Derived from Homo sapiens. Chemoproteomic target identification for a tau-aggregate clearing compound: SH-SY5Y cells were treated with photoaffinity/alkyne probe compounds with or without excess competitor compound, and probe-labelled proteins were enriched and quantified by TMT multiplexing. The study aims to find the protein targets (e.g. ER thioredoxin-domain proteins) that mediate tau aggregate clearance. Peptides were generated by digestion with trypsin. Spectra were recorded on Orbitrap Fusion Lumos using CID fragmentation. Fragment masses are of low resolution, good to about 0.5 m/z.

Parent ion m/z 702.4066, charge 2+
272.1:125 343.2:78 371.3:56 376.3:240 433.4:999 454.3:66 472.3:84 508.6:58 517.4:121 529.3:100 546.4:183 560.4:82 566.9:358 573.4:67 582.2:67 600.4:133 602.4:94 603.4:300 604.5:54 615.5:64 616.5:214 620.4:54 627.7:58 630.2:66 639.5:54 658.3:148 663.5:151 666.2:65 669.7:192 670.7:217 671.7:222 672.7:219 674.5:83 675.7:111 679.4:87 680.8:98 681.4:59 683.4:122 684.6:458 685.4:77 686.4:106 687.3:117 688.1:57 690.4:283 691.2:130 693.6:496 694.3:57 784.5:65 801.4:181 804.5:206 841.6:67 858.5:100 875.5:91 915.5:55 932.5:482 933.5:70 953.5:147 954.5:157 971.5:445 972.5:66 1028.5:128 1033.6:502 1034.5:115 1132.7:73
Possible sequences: {"TAVVTGANSGIGK(tmt)": "very strong"}
Molecular formula: C57[13C]4H107N16[15N]O20 | Calculated monoisotopic mass: 1402.7983 Da | Matched intensity: 69%
Peak labels: 272.1 -> b3, 343.2 -> a4, 371.3 -> b4, 376.3 -> y1, 433.4 -> y2, 454.3 -> b5-H2O, 472.3 -> b5, 517.4 -> y9^2, 529.3 -> b6, 546.4 -> y3, 566.9 -> y10^2, 582.2 -> b7-H2O, 600.4 -> b7, 603.4 -> y4, 604.5 -> y4 iso1, 616.5 -> y11^2, 686.4 -> a8, 690.4 -> y5, 691.2 -> y5 iso1, 693.6 -> parent-H2O^2, 784.5 -> b9-NH3, 801.4 -> b9, 804.5 -> y6, 858.5 -> b10 or y7-NH3, 875.5 -> y7, 915.5 -> y8-NH3, 932.5 -> y8, 933.5 -> y8 iso1, 953.5 -> b11-H2O, 954.5 -> b11-NH3, 971.5 -> b11, 972.5 -> b11 iso1, 1028.5 -> b12, 1033.6 -> y9, 1034.5 -> y9 iso1, 1132.7 -> y10